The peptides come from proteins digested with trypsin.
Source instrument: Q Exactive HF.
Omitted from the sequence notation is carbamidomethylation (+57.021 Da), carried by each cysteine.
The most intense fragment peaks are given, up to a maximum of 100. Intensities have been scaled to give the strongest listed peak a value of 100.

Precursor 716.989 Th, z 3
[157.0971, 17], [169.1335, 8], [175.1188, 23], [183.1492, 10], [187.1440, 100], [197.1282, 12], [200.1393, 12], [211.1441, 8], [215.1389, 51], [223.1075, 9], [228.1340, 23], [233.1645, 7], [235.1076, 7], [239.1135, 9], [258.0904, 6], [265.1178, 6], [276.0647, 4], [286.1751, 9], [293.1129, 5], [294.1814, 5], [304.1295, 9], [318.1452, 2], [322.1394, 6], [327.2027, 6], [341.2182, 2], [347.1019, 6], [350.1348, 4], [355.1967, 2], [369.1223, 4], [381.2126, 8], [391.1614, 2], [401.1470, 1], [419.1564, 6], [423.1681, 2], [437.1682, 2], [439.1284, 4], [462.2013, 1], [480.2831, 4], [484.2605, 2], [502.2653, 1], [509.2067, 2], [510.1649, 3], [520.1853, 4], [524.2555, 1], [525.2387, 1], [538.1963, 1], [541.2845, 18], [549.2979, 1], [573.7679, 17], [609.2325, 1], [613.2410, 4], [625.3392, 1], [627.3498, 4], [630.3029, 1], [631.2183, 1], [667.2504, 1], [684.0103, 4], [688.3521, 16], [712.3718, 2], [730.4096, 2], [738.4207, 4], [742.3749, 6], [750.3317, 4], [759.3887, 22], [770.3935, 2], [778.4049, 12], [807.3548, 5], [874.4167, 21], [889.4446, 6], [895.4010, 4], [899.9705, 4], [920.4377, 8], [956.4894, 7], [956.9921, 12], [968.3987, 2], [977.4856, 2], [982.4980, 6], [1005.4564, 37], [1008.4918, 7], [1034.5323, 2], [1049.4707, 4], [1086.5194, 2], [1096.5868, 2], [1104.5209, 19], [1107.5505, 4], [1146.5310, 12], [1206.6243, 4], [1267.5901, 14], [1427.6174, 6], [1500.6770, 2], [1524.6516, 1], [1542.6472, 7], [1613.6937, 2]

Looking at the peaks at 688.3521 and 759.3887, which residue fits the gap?
Gap of 71.0366 observed, consistent with residue mass 71.0371 for alanine (A).

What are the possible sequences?
TLASYADCYVMDAFGTAHR (prob. 99%)

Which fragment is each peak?
- a2, 187.1440
- b2, 215.1389
- y9, 1005.4564
- y1, 175.1188
- y7, 759.3887
- y8, 874.4167
- y10, 1104.5209
- y5, 541.2845
- y6, 688.3521
- y11, 1267.5901
- b2-H2O, 197.1282
- b3, 286.1751
- ASY-H2O internal, 304.1295
- y13, 1542.6472
- YA internal, 235.1076
- ADC internal, 347.1019
- y12, 1427.6174
- ASY internal, 322.1394
- YAD internal, 350.1348
- DC internal, 276.0647
- DCY internal, 439.1284
- YADC internal, 510.1649
- y14, 1613.6937
- CYV internal, 423.1681
- SYAD internal, 437.1682
- DAFG internal, 391.1614
- b4-H2O, 355.1967
- y4, 484.2605
- y10-H2O, 1086.5194
- YVMD internal, 509.2067
- DCYV internal, 538.1963
- y5-NH3, 524.2555

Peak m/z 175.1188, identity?
The peak at m/z 175.1188 belongs to y1, i.e. the last residue (R), charge 1+.

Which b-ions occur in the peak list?
b2 and b3.